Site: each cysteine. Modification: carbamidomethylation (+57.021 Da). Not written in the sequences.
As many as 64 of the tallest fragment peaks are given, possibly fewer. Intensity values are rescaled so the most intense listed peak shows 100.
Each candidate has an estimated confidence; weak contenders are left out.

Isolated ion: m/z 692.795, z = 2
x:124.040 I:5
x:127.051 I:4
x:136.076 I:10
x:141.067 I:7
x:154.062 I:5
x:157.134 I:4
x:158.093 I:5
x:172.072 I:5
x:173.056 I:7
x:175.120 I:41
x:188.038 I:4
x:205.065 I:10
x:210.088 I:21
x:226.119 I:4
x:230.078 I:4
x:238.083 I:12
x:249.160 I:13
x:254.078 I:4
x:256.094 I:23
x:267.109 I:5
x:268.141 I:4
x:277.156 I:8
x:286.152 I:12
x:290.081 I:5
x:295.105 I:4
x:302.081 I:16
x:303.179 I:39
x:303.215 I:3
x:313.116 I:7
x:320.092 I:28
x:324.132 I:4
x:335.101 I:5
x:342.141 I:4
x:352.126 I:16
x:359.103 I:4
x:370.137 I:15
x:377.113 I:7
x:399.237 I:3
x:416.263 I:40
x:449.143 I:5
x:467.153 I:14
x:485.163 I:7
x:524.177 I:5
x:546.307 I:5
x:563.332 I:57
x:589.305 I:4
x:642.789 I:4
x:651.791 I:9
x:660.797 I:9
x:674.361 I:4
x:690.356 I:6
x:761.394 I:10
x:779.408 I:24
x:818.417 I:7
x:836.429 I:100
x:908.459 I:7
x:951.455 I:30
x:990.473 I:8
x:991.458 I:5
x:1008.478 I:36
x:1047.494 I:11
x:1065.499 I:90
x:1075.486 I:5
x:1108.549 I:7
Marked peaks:
ion	m/z
y1 +R	175.120
y2 +Q	303.179
y3 +L	416.263
y4 +F	563.332
y6 +SE	779.408
y7 +G	836.429
y8 +D	951.455
y9 +G	1008.478
y10 +G	1065.499
b2 +DG	173.056
b3 +M[Oxidation]	320.092
b4 +G	377.113
y1-NH3	158.093
y2-NH3	286.152
y3-NH3	399.237
y4-NH3	546.307
y5-H2O	674.361
y6-H2O	761.394
y7-H2O	818.417
y9-H2O	990.473
y9-NH3	991.458
y10-H2O	1047.494
b3-CH4SO	256.094
b3-H2O	302.081
b4-CH4SO	313.116
b4-H2O	359.103
b5-CH4SO	370.137
b6-CH4SO	485.163
prec-CH4SO++	660.797
int(GM[Oxidation])	205.065
int(GGD)	230.078
Assignment: DGM[Oxidation]GGDGSEFLQR (confidence 99%)
Molecular formula: C55H85N17O23S; Monoisotopic mass: 1383.5725 Da; Bond coverage: 10 of 12; Protein's organism: Homo sapiens; Measured neutral mass: 1383.575 Da; Order not fixed by the main ion series: D1-G2, S8-E9

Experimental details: The specimen is from Homo sapiens. Fragmented using HCD.